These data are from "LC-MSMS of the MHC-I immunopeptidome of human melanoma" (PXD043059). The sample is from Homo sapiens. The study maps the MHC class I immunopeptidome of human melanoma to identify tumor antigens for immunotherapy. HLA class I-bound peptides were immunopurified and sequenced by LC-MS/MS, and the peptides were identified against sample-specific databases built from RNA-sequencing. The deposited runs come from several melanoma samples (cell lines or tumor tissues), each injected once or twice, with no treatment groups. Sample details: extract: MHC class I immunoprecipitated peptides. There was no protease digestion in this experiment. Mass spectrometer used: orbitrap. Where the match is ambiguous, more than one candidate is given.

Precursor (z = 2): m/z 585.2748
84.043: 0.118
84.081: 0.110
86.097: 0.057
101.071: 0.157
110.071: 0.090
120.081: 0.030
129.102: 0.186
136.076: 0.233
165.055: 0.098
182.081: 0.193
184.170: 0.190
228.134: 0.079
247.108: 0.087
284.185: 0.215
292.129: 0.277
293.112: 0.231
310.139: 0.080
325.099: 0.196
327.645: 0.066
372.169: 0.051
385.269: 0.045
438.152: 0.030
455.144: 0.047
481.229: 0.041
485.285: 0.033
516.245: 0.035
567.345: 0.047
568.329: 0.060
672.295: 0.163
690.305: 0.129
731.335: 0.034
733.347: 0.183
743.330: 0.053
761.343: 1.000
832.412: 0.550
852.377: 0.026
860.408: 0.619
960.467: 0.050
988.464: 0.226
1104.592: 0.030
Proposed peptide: RTEESSAVQY
Match confidence: 99%
Formula: C48H76N14O20
Mass error: -0.8 ppm
Species: Homo sapiens
Precursor neutral mass: 1168.535 Da
Peak identities:
- 84.043: imm E-H2O
- 101.071: imm Q
- 136.076: imm Y
- 182.081: y1+
- 228.134: internal VQ
- 292.129: y2-H2O+
- 293.112: y2-NH3+
- 310.139: y2+
- 372.169: b7-H2O++
- 516.245: b4+
- 672.295: b6-H2O+
- 690.305: b6+
- 733.347: a7+
- 743.330: b7-H2O+
- 761.343: b7+
- 832.412: a8+
- 860.408: b8+
- 988.464: b9+